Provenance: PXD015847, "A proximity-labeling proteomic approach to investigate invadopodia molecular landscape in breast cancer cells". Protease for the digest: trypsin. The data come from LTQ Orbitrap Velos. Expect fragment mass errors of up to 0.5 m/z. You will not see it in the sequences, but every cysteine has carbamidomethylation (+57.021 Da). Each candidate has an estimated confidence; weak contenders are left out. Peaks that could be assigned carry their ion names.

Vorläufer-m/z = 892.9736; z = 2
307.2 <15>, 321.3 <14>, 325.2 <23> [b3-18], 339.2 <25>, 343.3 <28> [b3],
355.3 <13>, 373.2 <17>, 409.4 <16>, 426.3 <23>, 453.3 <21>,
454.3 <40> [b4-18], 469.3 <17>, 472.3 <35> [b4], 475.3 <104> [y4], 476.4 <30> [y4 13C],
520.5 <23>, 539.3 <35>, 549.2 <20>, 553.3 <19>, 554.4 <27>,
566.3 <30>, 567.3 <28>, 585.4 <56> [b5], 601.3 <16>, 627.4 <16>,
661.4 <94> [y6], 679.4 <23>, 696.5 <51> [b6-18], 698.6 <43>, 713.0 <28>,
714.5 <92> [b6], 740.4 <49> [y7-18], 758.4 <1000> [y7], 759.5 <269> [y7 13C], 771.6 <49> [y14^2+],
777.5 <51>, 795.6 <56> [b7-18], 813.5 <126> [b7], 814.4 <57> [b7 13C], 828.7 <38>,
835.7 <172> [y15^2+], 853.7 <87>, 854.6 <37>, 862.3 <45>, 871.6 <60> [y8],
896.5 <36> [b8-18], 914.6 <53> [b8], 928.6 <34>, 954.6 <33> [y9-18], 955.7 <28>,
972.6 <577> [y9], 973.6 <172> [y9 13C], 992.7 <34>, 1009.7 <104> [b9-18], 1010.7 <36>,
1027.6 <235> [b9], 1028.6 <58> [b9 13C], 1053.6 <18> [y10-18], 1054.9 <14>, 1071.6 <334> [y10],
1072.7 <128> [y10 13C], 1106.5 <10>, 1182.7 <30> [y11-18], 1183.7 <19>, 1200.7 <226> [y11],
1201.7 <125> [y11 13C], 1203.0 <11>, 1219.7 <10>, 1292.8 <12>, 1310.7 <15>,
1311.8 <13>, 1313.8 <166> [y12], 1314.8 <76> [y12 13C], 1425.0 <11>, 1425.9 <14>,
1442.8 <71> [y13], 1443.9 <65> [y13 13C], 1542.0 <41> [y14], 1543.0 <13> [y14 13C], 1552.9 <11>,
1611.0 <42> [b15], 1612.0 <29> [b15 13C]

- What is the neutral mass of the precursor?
  Result 1783.933 Da; calc: (m/z − 1.00728) × 2.

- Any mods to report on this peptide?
  No, none to report.

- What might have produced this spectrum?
  * DKVELEVTLPGEGKDR (prob. 99%)

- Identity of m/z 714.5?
  m/z 714.5 = b6; the first 6 residues (DKVELE), charge 1+.

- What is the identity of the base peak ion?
  The ion y7 accounts for m/z 758.4: the last 7 residues (PGEGKDR), charge 1+.